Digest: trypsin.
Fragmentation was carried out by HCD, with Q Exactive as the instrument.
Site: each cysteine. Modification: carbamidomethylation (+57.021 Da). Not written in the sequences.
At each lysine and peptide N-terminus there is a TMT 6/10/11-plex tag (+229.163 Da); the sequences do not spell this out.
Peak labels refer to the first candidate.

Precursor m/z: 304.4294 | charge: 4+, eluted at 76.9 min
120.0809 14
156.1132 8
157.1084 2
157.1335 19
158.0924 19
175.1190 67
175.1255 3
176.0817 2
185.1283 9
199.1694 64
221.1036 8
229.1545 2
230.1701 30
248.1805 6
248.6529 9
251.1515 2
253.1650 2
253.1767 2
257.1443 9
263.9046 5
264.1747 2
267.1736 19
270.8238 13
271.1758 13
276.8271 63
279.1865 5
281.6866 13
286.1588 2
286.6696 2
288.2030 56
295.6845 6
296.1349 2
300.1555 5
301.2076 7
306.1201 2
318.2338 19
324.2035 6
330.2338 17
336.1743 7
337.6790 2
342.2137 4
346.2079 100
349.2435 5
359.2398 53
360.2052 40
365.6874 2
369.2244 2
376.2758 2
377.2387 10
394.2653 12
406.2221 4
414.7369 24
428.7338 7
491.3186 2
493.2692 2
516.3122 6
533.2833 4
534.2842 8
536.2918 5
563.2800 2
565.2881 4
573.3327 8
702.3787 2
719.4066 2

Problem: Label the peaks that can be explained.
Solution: y1 +R = 175.1190 | y2 +L = 288.2030 | y3 +A = 359.2398 | y4++ +H = 248.6529 | b1 +F = 377.2387 | b2++ +R = 267.1736 | b3++ +G = 295.6845 | b4 +E = 719.4066 | b4++ = 360.2052 | b5++ +H = 428.7338 | b5+++ = 286.1588 | y1-H2O = 157.1084 | y1-NH3 = 158.0924 | y2-NH3 = 271.1758 | y3-NH3 = 342.2137 | b2-NH3 = 516.3122 | b3-NH3 = 573.3327 | b4-NH3 = 702.3787 | a1 = 349.2435 | int. AL-CO = 157.1335 | int. AL = 185.1283 | F immonium = 120.0809 | whole tag = 230.1701

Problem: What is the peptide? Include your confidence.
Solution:
1. FRGEHALR (0.99)

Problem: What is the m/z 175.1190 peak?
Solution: m/z 175.1190 represents y1, namely the last residue (R), charge 1+.